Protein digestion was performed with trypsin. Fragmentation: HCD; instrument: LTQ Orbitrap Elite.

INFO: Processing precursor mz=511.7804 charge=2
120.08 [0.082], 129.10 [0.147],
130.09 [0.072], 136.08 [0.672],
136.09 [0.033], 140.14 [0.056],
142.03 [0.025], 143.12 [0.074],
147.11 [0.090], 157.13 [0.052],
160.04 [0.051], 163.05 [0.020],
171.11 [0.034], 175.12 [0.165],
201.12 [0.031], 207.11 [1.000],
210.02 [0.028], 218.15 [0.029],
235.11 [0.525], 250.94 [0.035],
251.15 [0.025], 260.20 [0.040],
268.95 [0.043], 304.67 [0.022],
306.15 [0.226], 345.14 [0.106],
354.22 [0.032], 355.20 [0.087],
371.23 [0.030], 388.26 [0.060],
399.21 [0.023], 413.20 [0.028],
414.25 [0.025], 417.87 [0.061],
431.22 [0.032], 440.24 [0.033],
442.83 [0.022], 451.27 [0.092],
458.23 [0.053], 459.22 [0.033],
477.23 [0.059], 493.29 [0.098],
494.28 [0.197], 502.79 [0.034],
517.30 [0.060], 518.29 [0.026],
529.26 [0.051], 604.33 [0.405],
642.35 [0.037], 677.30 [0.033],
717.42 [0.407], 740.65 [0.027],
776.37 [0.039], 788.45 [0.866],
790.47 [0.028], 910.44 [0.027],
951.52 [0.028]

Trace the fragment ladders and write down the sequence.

Neutral mass 1021.546 Da (precursor m/z 511.7804, 2+).

y series, read from the C-terminus, starting from water plus a proton (19.018):
y1 147.11: +128.09 = K
y2 260.20: +113.09 = L/I
y3 388.26: +128.06 = Q
y4 517.30: +129.04 = E
y5 604.33: +87.03 = S
y6 717.42: +113.09 = L/I
y7 788.45: +71.03 = A
y8 951.52: +163.07 = Y
Step from the last y ion to MH+: 71.03 = A

From a start of one proton (1.007), the b ions read from the N-terminal end:
b2 235.11: +234.10 = perhaps A + Y, or F + S, or H + P (order unknown)
b3 306.15: +71.04 = A

It matches AYALSEQLK, which is 1021.544 Da by calculation. The steps do not tell L from I, so the letters chosen there are not shown by the ladders.

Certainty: almost certain, 99%
Peak identities: 129.10 (y1-H2O), 130.09 (y1-NH3), 136.08 (immonium Y), 147.11 (y1), 201.12 (internal LS), 207.11 (a2), 235.11 (b2), 260.20 (y2), 306.15 (b3), 345.14 (internal SEQ), 371.23 (y3-NH3), 388.26 (y3), 458.23 (internal LSEQ), 517.30 (y4), 604.33 (y5), 717.42 (y6), 788.45 (y7), 951.52 (y8)